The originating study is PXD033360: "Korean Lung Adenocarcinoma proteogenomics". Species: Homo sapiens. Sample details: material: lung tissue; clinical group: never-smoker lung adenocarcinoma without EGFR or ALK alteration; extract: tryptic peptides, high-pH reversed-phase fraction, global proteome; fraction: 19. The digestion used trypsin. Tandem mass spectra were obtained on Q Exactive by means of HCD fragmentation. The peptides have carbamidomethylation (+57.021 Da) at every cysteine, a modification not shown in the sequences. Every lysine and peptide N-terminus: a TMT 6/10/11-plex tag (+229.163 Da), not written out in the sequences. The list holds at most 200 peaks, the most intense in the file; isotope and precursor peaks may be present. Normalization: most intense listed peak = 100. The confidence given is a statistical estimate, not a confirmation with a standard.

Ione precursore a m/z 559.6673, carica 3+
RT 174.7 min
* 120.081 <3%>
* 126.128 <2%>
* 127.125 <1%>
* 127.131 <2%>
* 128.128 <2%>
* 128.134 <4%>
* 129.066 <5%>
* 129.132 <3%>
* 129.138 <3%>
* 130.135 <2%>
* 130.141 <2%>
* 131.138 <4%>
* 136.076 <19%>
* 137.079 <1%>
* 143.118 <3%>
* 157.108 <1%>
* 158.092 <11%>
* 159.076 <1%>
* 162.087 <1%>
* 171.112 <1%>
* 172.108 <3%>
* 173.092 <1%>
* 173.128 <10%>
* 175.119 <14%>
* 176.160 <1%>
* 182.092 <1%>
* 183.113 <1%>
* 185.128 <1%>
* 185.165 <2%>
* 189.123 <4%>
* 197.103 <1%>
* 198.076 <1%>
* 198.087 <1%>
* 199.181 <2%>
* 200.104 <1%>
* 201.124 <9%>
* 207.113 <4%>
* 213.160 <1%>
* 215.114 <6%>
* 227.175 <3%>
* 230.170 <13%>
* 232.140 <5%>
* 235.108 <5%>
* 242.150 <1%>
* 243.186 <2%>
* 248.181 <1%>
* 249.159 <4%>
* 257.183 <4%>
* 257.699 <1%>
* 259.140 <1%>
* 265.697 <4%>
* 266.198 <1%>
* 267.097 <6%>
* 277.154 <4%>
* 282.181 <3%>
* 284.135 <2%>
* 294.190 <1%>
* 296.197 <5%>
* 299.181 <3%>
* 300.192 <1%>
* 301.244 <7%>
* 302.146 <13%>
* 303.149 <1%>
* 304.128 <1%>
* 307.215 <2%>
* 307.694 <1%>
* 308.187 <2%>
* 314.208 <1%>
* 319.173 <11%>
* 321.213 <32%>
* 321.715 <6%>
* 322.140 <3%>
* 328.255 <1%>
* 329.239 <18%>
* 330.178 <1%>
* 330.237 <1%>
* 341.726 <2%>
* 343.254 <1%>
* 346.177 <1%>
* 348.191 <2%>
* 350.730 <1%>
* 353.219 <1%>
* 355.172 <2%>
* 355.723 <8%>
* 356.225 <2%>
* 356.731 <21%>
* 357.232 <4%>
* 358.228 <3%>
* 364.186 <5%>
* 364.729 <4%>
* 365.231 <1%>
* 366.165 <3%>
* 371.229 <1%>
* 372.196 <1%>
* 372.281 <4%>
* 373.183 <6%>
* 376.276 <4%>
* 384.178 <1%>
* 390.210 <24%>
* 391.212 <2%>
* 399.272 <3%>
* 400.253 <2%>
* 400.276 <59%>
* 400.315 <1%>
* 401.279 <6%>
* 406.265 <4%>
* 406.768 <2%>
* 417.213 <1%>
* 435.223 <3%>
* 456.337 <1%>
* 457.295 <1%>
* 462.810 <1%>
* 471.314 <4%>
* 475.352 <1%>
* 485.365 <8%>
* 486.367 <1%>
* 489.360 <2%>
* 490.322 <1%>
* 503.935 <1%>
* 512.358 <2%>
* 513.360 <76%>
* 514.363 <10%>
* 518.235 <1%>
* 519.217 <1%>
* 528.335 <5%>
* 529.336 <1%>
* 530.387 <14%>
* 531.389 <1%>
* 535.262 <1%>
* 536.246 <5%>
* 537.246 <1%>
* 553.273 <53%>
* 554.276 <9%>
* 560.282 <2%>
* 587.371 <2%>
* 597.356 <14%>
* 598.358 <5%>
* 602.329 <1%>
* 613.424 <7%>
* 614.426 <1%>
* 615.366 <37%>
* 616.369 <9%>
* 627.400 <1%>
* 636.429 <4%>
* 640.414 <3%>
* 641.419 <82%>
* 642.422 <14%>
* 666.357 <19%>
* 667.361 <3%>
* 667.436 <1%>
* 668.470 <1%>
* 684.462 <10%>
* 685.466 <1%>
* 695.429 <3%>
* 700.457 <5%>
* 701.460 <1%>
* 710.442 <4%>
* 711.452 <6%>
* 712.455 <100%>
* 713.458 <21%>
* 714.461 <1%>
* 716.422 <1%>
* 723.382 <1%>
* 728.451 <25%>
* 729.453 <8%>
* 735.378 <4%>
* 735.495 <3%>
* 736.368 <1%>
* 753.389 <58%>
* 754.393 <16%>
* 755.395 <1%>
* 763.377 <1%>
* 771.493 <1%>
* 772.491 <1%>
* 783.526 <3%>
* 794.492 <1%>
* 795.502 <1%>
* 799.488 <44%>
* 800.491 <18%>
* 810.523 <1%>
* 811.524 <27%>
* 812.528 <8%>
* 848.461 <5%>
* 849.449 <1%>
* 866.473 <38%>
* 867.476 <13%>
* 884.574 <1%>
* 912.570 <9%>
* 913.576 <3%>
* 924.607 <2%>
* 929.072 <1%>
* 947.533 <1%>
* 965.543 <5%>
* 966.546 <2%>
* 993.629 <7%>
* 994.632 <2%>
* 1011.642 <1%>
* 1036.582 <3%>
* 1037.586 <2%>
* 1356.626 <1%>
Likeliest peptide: VAIQAVLSLYASGR - confident
PTMs: only the fixed ones
Formula: C73[13C]4H130N19[15N]O21
Calculated monoisotopic mass: 1675.9824 Da
Precursor mass error: -1.4 ppm
Share of listed intensity explained: 70%
Bonds covered: 13 of 13
Observed mass: 1675.980 Da
Cleavage: one end was not made by the enzyme
Peak annotations: {"126.128": "tag reporter", "127.125": "tag reporter", "127.131": "tag reporter", "128.128": "tag reporter", "128.134": "tag reporter", "129.132": "tag reporter", "129.138": "tag reporter", "130.135": "tag reporter", "130.141": "tag reporter", "131.138": "tag reporter", "136.076": "Imm-Y", "137.079": "Imm-Y isotope", "143.118": "int AV-28", "157.108": "y1-18", "158.092": "y1-17", "159.076": "int AS", "171.112": "int AV", "172.108": "int QA-28", "173.128": "int LS-28", "175.119": "y1", "183.113": "int LS-18", "185.128": "int AI", "185.165": "int VL-28", "200.104": "int QA", "201.124": "int LS", "207.113": "int YA-28", "213.160": "int VL", "215.114": "y2-17", "230.170": "intact tag", "232.140": "y2", "235.108": "int YA", "242.150": "int IQ", "249.159": "int LY-28", "277.154": "int LY", "282.181": "int VLS-18", "296.197": "int LSL-18", "300.192": "int VLS", "301.244": "a1", "302.146": "y3-17", "303.149": "y3-17 isotope", "304.128": "int YAS-18", "314.208": "int LSL", "319.173": "y3", "322.140": "int YAS", "329.239": "b1", "346.177": "int SLY-18", "348.191": "int LYA", "364.186": "int SLY", "371.229": "int AVLS", "372.196": "y4-18", "372.281": "a2", "373.183": "y4-17", "390.210": "y4", "391.212": "y4 isotope", "400.276": "b2", "401.279": "b2 isotope", "435.223": "int SLYA", "485.365": "a3", "486.367": "a3 isotope", "513.360": "b3", "514.363": "b3 isotope", "535.262": "y5-18", "536.246": "y5-17", "537.246": "y5-17 isotope", "553.273": "y5", "554.276": "y5 isotope", "613.424": "a4", "614.426": "a4 isotope", "641.419": "b4", "642.422": "b4 isotope", "666.357": "y6", "667.361": "y6 isotope", "684.462": "a5", "685.466": "a5 isotope", "695.429": "b5-17", "712.455": "b5", "713.458": "b5 isotope", "714.461": "b5 2nd isotope", "735.378": "y7-18", "736.368": "y7-17", "753.389": "y7", "754.393": "y7 isotope", "755.395": "y7 2nd isotope", "783.526": "a6", "794.492": "b6-17", "795.502": "b6-17 isotope", "811.524": "b6", "812.528": "b6 isotope", "848.461": "y8-18", "849.449": "y8-17", "866.473": "y8", "867.476": "y8 isotope", "924.607": "b7", "947.533": "y9-18", "965.543": "y9", "966.546": "y9 isotope", "993.629": "b8-18", "994.632": "b8-18 isotope", "1011.642": "b8", "1036.582": "y10", "1037.586": "y10 isotope"}